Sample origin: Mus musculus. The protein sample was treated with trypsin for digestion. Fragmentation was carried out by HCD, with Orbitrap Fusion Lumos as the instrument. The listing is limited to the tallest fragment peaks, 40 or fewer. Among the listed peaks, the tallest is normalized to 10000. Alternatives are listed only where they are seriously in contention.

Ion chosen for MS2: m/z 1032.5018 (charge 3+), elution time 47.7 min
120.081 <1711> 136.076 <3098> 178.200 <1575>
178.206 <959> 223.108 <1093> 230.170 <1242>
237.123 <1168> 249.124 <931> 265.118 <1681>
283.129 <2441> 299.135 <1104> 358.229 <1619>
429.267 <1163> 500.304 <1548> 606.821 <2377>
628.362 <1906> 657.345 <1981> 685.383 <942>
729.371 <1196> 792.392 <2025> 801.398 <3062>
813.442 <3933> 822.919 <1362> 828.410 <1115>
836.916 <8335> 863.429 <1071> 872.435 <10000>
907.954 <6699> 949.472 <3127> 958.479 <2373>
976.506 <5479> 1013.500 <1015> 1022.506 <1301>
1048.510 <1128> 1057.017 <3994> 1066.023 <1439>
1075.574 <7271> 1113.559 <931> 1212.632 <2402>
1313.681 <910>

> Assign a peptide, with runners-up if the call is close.
(tmt)-QAAQGQYVHTGSSGAAATQSLFTASYTY
Confidence: high

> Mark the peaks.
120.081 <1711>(Imm-F) 136.076 <3098>(Imm-Y) 178.200 <1575>(?)
178.206 <959>(?) 223.108 <1093>(?) 230.170 <1242>(whole tag)
237.123 <1168>(?) 249.124 <931>(int(FT)) 265.118 <1681>(y2-H2O)
283.129 <2441>(y2) 299.135 <1104>(?) 358.229 <1619>(b1)
429.267 <1163>(b2) 500.304 <1548>(b3) 606.821 <2377>(b9²⁺)
628.362 <1906>(b4) 657.345 <1981>(b10²⁺) 685.383 <942>(b5)
729.371 <1196>(b12²⁺) 792.392 <2025>(b14-H2O²⁺) 801.398 <3062>(b14²⁺)
813.442 <3933>(b6) 822.919 <1362>(?) 828.410 <1115>(b15-NH3²⁺)
836.916 <8335>(b15²⁺) 863.429 <1071>(b16-H2O²⁺) 872.435 <10000>(b16²⁺)
907.954 <6699>(b17²⁺) 949.472 <3127>(b18-H2O²⁺) 958.479 <2373>(b18²⁺)
976.506 <5479>(b7) 1013.500 <1015>(b19-H2O²⁺) 1022.506 <1301>(b19²⁺)
1048.510 <1128>(?) 1057.017 <3994>(b20-H2O²⁺) 1066.023 <1439>(b20²⁺)
1075.574 <7271>(b8) 1113.559 <931>(b21-H2O²⁺) 1212.632 <2402>(b9)
1313.681 <910>(b10)

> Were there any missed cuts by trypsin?
No.

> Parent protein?
Fructose-bisphosphate aldolase B (Aldob, Q91Y97), residues 337 to 364.

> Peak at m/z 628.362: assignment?
m/z 628.362 corresponds to b4, i.e. the first 4 residues (QAAQ), charge 1+.

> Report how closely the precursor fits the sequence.
The error is 0.0 ppm relative to the theoretical m/z of 1032.5018.